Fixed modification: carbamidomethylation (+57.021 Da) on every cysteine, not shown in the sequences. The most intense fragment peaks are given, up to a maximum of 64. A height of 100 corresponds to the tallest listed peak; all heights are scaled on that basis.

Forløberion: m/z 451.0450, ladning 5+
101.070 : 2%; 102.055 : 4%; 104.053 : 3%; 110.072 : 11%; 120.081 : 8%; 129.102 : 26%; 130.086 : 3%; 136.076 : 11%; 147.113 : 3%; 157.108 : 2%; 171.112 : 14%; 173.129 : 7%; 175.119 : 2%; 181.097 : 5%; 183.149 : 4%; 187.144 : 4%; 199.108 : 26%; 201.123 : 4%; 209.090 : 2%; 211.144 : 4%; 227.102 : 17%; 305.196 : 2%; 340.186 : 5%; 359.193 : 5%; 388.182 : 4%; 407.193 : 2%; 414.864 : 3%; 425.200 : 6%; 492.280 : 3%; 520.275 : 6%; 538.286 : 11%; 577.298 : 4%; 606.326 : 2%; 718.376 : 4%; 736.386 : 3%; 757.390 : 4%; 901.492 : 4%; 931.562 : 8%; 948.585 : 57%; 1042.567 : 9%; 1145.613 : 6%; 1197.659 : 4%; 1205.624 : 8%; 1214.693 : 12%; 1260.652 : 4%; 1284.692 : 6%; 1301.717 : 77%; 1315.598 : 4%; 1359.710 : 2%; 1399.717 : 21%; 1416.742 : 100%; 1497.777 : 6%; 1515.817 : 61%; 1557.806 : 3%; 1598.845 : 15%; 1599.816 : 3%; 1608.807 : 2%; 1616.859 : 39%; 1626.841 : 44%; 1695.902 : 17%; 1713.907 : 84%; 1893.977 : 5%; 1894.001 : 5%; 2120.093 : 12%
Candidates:
* IPEPTPTVDSHEPRLGPRPR (0.99)
PTMs: none | Molecular formula: C98H159N31O30 | Calculated mass: 2250.1869 Da | Precursor mass error: +0.8 ppm | Intensity explained: 77% | Backbone bonds with an ion: 10 of 19 | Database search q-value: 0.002 | From protein: Jupiter microtubule associated homolog 2 (Jpt2, Q6PGH2) | Taxon: Mus musculus | Residues the ladder does not order: I1-P2, P4-T5, H11-E12, P13-P19
Matched peaks: 175.119 is y1; 948.585 is y8; 1214.693 is y10; 1301.717 is y11; 1416.742 is y12; 1515.817 is y13; 1616.859 is y14; 1713.907 is y15; 211.144 is b2; 340.186 is b3; 538.286 is b5; 736.386 is b7; 157.108 is y1-18; 931.562 is y8-17; 1197.659 is y10-17; 1284.692 is y11-17; 1399.717 is y12-17; 1598.845 is y14-18; 1695.902 is y15-18; 1894.001 is y17-18; 2120.093 is y19-18; 520.275 is b5-18; 718.376 is b7-18; 183.149 is a2; 171.112 is internal-LG; 173.129 is internal-TV-28; 181.097 is internal-PT-18; 199.108 is internal-PT; 201.123 is internal-TV; 209.090 is internal-PE-18; 227.102 is internal-PE; 425.200 is internal-PEPT; 102.055 is Imm-E; 110.072 is Imm-H

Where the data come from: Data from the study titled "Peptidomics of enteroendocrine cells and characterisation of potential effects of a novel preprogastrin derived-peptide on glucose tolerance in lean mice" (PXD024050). Organism(s): Mus musculus. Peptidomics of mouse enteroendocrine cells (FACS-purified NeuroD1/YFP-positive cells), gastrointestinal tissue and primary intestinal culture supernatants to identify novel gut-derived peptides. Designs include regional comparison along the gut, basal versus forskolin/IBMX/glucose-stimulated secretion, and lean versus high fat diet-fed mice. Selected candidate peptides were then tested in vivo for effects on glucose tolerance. Protease: none. MS instrument: Q Exactive.